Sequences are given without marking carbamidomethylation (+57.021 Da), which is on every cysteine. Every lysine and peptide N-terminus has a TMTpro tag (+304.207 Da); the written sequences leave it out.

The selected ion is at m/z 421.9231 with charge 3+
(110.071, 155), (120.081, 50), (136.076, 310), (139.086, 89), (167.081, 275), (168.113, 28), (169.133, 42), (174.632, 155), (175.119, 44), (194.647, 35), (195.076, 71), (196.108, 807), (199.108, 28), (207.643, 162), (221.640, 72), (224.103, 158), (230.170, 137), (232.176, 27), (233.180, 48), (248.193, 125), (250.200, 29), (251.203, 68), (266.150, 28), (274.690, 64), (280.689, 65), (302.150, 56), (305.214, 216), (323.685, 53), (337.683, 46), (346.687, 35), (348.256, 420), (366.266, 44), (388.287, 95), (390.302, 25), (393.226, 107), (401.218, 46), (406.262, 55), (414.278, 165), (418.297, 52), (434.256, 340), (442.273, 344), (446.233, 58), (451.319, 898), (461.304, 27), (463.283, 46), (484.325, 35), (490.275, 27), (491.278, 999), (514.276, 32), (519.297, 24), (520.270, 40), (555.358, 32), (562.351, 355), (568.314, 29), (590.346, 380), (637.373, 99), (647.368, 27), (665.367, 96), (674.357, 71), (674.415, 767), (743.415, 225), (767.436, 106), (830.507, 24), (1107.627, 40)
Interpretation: EGVGS(-h2o)PK - 90%
Modified residues: dehydration on S5
Molecular formula: C44[13C]14H96N10[15N]4O16
Monoisotopic mass: 1262.7480 Da
Bond coverage: 6 of 6
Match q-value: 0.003
Order not fixed by the main ion series: none
Ions assigned: y1 = 451.319; y2^2 = 274.690; y4 = 674.415; y6 = 830.507; b1 = 434.256; b2 = 491.278; b3 = 590.346; b4 = 647.368; a1 = 406.262; a2 = 463.283; a3 = 562.351; internal S(-h2o)P-28 = 139.086; internal S(-h2o)P = 167.081; internal GS(-h2o)P = 224.103; cleaved tag = 305.214

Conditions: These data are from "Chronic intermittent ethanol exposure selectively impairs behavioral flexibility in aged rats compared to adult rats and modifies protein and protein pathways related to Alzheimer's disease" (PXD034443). The sample analysed here came from Rattus norvegicus. Sample details: material: hippocampus; time: aged (70 weeks old at start); extract: phosphopeptide enrichment; tmt mix: ethanol gavage and water gavage rats; fraction: 5. The protein sample was treated with trypsin for digestion. The instrument was Q Exactive HF.